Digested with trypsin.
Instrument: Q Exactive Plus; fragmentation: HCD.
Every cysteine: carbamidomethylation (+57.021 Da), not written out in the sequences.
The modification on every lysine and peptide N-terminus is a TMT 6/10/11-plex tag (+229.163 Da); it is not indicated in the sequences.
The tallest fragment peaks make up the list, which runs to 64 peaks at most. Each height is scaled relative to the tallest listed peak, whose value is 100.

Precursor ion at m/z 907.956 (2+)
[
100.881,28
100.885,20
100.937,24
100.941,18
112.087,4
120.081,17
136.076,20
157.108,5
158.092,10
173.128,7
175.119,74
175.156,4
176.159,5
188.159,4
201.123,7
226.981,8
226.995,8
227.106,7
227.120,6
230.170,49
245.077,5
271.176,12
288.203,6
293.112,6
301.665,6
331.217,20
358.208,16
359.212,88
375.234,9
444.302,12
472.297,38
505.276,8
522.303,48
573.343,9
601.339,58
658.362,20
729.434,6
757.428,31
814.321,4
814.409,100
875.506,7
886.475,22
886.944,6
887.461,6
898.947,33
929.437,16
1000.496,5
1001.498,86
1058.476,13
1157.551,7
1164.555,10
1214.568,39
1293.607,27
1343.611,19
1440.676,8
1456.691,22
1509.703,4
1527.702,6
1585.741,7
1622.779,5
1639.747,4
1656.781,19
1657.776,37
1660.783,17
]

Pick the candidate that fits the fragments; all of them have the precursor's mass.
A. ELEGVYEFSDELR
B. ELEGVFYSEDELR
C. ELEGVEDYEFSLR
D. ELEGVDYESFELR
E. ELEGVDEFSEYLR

The answer is C. Match counts for b and y ions: 13 for A, 13 for B, 22 for C, 14 for D and 15 for E.

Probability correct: 99%
Interpreted peaks: 112.087 (Imm-R-NH3) | 120.081 (Imm-F) | 136.076 (Imm-Y) | 157.108 (y1-H2O) | 158.092 (y1-NH3) | 173.128 (internal SL-CO) | 175.119 (y1) | 201.123 (internal SL) | 230.170 (whole tag) | 245.077 (internal ED) | 271.176 (y2-NH3) | 288.203 (y2) | 293.112 (internal YE) | 331.217 (a1) | 358.208 (y3-NH3) | 359.212 (b1) | 375.234 (y3) | 444.302 (a2) | 472.297 (b2) | 505.276 (y4-NH3) | 522.303 (y4) | 573.343 (a3) | 601.339 (b3) | 658.362 (b4) | 729.434 (a5) | 757.428 (b5) | 814.409 (y6) | 886.475 (b6) | 898.947 (p-H2O 2+) | 929.437 (y7) | 1001.498 (b7) | 1058.476 (y8) | 1157.551 (y9) | 1164.555 (b8) | 1214.568 (y10) | 1293.607 (b9) | 1343.611 (y11) | 1440.676 (b10) | 1456.691 (y12) | 1509.703 (b11-H2O) | 1527.702 (b11) | 1622.779 (b12-H2O)